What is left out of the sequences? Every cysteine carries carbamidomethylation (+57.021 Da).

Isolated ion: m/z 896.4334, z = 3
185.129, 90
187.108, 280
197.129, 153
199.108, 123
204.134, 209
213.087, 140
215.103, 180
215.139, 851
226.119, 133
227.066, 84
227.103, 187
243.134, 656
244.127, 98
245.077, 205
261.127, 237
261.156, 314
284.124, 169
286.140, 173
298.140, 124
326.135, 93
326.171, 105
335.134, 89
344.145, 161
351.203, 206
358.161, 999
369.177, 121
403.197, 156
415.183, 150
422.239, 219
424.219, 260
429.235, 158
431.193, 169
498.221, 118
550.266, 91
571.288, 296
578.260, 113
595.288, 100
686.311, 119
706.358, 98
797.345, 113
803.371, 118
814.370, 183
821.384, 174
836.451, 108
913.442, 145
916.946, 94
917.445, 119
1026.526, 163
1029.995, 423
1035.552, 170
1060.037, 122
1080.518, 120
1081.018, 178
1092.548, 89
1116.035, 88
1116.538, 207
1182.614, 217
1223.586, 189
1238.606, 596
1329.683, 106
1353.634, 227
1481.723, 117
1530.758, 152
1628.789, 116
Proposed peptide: IEDVATPEGFFKDPDLVQDFYNK
Conf.: firm, 99%
Runners-up: n/a
Chemical formula: C124H179N27O40
Mass error: -0.7 ppm
Intensity explained: 71%
Bond coverage: 17 of 22
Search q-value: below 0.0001
Source protein: NAD-dependent protein deacylase (npdA, B6ELV2)
Protein positions: 37-59
Protein's organism: Aliivibrio salmonicida
Stretches of unproven order: I1-E2, P7-E8, G9-F10, P14-D15, N22-K23
Marked peaks: 261.156 y2 +NK, 424.219 y3 +Y, 571.288 y4 +F, 686.311 y5 +D, 814.370 y6 +Q, 913.442 y7 +V, 1026.526 y8 +L, 1238.606 y10 +PD, 1353.634 y11 +D, 1481.723 y12 +K, 1628.789 y13 +F, 916.946 y15++ +GF, 1029.995 y17++ +PE, 1080.518 y18++ +T, 1116.035 y19++ +A, 243.134 b2 +IE, 358.161 b3 +D, 244.127 y2-NH3, 797.345 y6-NH3, 215.139 a2, 187.108 int DV-CO, 199.108 int TP, 213.087 int DP, 215.103 int DV, 227.066 int ED-H2O, 227.103 int PE, 245.077 int ED, 284.124 int PEG, 286.140 int DVA, 326.135 int EDV-H2O, 326.171 int PDL, 344.145 int EDV, 415.183 int EDVA, 431.193 int PEGF, 578.260 int PEGFF, 706.358 int PEGFFK, 917.445 y15++ isotope, 1081.018 y18++ isotope, 1116.538 y19++ isotope
Looks chimeric with: LM(ox)SNFFAQTEALAFGK [z=2] - 204.134 y2, 261.127 b2, 351.203 y3, 422.239 y4, 836.451 y8, 1035.552 y10, 1182.614 y11, 1329.683 y12, 1530.758 y14

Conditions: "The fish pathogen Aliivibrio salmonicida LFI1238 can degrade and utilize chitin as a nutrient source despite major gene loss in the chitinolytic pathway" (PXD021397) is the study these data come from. Organism: Aliivibrio salmonicida LFI1238. Experimental condition: strain: LFI1238; medium: minimal medium with 1% beta-chitin as sole carbon source; time: mid-exponential phase. The peptides result from digestion with trypsin. Tandem mass spectra were obtained on Q Exactive by means of HCD fragmentation.